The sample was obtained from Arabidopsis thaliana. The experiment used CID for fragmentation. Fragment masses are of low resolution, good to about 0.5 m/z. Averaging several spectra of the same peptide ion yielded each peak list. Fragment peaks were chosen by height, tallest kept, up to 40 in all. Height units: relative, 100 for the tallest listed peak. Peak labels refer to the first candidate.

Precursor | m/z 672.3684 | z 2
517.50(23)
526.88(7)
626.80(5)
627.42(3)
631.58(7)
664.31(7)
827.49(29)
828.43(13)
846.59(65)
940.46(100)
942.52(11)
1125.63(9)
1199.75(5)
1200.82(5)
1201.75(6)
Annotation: 827.49 is y6, 940.46 is y7, 517.50 is b2, 846.59 is b5, 828.43 is y6 isotope
Peptide call: (+304.21)-VLITDYC(+57.02)R
Certainty: 90%
Modified residues: an iTRAQ 8-plex tag on the N-terminus and carbamidomethylation on C7 | Calculated monoisotopic mass: 1342.7222 Da | Backbone bonds with an ion: 3 of 7 | Order not shown by the fragments: I3-D5, Y6-R8